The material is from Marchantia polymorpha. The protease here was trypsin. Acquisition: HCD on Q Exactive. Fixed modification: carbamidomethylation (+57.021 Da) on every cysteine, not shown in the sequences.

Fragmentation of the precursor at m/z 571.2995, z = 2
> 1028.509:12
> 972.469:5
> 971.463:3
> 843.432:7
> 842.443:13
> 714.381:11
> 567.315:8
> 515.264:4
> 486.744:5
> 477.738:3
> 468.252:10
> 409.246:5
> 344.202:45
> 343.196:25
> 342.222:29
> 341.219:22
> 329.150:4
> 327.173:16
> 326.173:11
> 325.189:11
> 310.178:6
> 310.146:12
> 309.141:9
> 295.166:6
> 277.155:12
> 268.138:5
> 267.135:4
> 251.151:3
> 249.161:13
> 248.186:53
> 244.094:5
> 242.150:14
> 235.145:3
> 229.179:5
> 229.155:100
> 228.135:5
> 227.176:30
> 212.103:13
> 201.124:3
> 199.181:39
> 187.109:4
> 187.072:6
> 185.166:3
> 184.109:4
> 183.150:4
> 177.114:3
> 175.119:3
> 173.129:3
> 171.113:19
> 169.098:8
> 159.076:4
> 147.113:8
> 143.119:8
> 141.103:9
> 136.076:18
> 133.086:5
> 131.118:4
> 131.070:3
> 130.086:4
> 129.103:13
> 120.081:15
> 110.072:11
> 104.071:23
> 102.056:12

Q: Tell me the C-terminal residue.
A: The residue is lysine (K).

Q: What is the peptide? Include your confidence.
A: LGEGAFGTVYK
Probability correct: 0.99
Could also be: none

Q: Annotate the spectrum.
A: y1 = 147.113, y2 = 310.178, y3 = 409.246, y5 = 567.315, y6 = 714.381, y8 = 842.443, y10 = 1028.509, b2 = 171.113, y1-H2O = 129.103, y1-NH3 = 130.086, y9-NH3^2 = 477.738, a2 = 143.119, imm E = 102.056, imm F = 120.081, imm Y = 136.076

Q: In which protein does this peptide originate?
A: non-specific serine/threonine protein kinase (AXG93_3873s1330, A0A176VKU9), residues 164 to 174.

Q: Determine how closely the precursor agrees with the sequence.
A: A theoretical m/z of 571.2980 puts the error at +2.6 ppm.